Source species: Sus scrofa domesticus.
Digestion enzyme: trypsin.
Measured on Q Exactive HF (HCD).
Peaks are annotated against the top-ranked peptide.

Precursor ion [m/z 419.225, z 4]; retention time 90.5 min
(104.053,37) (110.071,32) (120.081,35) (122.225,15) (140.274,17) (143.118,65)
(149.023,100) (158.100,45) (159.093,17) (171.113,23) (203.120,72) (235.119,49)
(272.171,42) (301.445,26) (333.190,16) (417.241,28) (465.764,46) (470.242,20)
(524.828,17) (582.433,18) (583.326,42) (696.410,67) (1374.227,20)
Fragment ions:
y3	333.190
y4	470.242
y5	583.326
y6	696.410
y7(2+)	417.241
y8(2+)	465.764
a2	203.120
int. GL-28	143.118
int. GL	171.113
int. PH	235.119
immonium M	104.053
immonium H	110.071
Potential peptides:
- MVGLDIDPHLIHSAR | 90%
Elemental formula: C73H120N22O21S; Share of listed intensity explained: 59%; Cleavages seen: 6 of 14; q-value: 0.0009; Neutral mass: 1672.871 Da; Stretches of unproven order: M1-D7, S13-R15